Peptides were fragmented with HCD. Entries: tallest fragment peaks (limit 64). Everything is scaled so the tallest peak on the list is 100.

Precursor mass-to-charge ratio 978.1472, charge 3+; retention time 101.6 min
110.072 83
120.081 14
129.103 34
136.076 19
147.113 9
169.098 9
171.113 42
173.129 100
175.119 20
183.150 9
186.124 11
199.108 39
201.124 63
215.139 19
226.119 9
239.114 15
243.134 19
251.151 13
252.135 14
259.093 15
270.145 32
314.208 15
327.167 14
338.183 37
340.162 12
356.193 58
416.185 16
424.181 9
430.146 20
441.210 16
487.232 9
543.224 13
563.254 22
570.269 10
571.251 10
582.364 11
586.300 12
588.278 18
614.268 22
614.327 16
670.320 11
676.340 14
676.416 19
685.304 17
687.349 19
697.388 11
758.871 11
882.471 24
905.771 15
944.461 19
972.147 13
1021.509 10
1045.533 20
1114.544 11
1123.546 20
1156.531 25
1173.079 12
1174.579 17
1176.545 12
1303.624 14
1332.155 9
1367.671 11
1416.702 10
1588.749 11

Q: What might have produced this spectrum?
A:
  TPAGNFVTLEEGKGDLEEYGQDLLHTV (confidence 99%)

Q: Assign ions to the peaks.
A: 110.072: immonium H, 120.081: immonium F, 136.076: immonium Y, 169.098: int. PA, 171.113: a(2)+, 186.124: int. GK, 199.108: b(2)+, 201.124: y(2)-H2O+, 215.139: int. TL, 226.119: int. PAG, 239.114: int. HT, 243.134: int. LE, 251.151: int. LH, 252.135: b(3)-H2O+, 259.093: int. EE, 270.145: b(3)+, 314.208: int. VTL, 327.167: b(4)+, 338.183: y(3)-H2O+, 340.162: int. PAGN, 356.193: y(3)+, 424.181: b(5)-NH3+, 441.210: b(5)+, 487.232: int. PAGNF, 570.269: b(6)-H2O+, 571.251: b(6)-NH3+, 582.364: y(5)+, 586.300: int. PAGNFV, 588.278: b(6)+, 670.320: b(7)-NH3+, 687.349: b(7)+, 697.388: y(6)+, 758.871: b(15)++, 882.471: y(8)+, 944.461: b(18)++, 972.147: p-H2O+++, 1045.533: y(9)+, 1114.544: y(20)-H2O++, 1123.546: y(20)++, 1173.079: y(21)++, 1174.579: y(10)+, 1303.624: y(11)+, 1332.155: y(24)++, 1367.671: y(25)++, 1416.702: y(12)+, 1588.749: y(14)+

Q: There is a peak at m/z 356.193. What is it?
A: The peak at m/z 356.193 is y(3)+: the last 3 residues (HTV), charge 1+.

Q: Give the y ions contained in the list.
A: y3, y5, y6, y8, y9, y10, y11, y12, y14, y20, y21, y24 and y25.